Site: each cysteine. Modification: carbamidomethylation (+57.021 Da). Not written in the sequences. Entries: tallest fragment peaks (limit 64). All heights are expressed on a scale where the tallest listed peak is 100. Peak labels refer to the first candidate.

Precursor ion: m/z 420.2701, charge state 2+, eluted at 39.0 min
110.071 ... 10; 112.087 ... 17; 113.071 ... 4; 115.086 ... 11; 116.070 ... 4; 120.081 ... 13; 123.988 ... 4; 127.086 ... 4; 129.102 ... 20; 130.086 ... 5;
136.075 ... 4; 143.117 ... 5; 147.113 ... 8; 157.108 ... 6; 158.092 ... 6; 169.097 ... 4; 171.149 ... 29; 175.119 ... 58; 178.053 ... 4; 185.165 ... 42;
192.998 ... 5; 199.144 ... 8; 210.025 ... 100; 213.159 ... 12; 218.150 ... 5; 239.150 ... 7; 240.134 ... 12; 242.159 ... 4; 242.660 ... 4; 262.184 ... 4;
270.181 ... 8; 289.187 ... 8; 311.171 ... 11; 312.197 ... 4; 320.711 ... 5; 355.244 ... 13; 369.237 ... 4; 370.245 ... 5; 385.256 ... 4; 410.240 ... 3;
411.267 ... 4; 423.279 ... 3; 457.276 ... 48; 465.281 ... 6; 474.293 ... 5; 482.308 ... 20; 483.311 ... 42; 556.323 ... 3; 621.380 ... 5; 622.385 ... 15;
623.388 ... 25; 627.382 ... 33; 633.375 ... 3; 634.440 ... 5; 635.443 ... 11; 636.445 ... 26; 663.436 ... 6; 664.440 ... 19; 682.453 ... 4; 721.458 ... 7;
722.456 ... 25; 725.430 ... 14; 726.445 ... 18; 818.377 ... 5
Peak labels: 129.102 = y1-H2O, 130.086 = y1-NH3, 147.113 = y1, 185.165 = a2, 213.159 = b2, 218.150 = y2, 240.134 = internal-PAA, 270.181 = b3, 289.187 = y3, 311.171 = internal-PAAA, 411.267 = p-H2O^2, 457.276 = y5, 622.385 = b7, 627.382 = y7, 726.445 = y8
Candidates, best first: {"IVGIPAAAK": 0.99}
Mods: none; Formula: C39H70N10O10; Precursor mass error: -2.4 ppm; Intensity explained: 30%; Bonds covered: 7 of 8; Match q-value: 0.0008; Order not shown by the fragments: P5-A6

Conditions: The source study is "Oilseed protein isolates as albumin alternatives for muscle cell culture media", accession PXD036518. Conditions of this sample: organism: Brassica napus; material: rapeseed protein isolate; extract: alkaline extraction, acid precipitation, soluble at pH 7.2, ultrafiltration 3 kDa. Digestion enzyme: trypsin. Mass spectrometer Orbitrap Exploris 480, fragmentation HCD.